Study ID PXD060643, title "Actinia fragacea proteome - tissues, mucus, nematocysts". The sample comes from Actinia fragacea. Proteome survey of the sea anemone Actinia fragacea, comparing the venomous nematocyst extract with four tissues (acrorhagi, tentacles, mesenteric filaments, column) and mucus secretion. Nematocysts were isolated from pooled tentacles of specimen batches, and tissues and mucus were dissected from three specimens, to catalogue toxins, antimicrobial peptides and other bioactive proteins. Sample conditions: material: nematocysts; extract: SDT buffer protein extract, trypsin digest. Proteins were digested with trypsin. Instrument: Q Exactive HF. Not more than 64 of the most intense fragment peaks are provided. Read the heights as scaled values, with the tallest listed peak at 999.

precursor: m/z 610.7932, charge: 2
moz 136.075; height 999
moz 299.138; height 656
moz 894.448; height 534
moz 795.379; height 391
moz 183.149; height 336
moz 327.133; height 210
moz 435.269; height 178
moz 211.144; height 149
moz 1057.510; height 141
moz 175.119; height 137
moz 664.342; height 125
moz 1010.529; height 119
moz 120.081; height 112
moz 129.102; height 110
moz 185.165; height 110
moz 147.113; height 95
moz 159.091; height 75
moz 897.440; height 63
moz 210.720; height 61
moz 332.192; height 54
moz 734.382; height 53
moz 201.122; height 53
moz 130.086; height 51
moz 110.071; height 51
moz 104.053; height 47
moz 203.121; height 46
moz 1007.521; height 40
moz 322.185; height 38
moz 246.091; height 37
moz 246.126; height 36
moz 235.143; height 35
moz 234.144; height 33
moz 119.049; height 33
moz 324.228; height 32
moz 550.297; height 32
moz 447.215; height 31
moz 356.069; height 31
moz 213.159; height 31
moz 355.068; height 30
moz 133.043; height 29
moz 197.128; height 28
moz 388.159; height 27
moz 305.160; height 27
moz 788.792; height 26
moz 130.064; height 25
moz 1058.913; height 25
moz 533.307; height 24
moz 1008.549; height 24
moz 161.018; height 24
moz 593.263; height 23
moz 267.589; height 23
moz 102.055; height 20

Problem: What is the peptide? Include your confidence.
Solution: {"YYVMNDIFR": "confident"}

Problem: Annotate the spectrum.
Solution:
175.119  y_1
322.185  y_2
435.269  y_3
550.297  y_4
664.342  y_5
795.379  y_6
894.448  y_7
1057.510  y_8
327.133  b_2
305.160  y_2-NH3
299.138  a_2
246.091  internal MN
104.053  immonium M
120.081  immonium F
136.075  immonium Y

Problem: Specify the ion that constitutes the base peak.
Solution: Peak m/z 136.075 -> immonium Y: the immonium ion of tyrosine.

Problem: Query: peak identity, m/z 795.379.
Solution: m/z: 795.379 | Ion: y_6 | Description: the last 6 residues (MNDIFR), charge 1+